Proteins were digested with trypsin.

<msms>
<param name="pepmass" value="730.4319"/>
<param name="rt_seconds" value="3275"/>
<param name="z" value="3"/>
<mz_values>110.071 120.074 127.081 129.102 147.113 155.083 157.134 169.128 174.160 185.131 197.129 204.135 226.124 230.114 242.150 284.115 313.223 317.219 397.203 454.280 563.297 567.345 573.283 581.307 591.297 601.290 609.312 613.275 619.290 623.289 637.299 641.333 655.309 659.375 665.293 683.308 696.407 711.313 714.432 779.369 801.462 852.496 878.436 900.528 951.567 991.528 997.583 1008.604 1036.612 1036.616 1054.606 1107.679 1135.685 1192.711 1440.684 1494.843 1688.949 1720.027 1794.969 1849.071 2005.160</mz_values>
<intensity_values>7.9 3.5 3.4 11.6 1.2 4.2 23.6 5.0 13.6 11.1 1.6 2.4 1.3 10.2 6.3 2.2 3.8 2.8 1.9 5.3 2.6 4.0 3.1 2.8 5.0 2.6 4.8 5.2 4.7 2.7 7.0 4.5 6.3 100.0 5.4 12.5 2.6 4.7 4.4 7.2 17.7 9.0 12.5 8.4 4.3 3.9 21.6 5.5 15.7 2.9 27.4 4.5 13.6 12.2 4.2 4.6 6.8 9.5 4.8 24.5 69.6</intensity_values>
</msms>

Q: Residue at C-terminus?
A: K, lysine.

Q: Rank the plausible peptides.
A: ALGVETRPVLVGPVSFLHLGK - 99%

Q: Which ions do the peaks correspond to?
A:
m/z 2005.16: y_19
m/z 1054.61: y_10
m/z 1849.07: y_17
m/z 157.13: a_2
m/z 997.58: y_9
m/z 801.46: y_7
m/z 1135.69: b_11
m/z 1192.71: b_12
m/z 129.10: y_1-H2O
m/z 185.13: b_2
m/z 1720.03: y_16
m/z 900.53: y_8
m/z 110.07: imm(H)
m/z 242.15: b_3
m/z 454.28: y_4
m/z 714.43: y_6
m/z 155.08: GP internal
m/z 1036.62: b_10
m/z 317.22: y_3
m/z 204.14: y_2
m/z 197.13: PV internal
m/z 147.11: y_1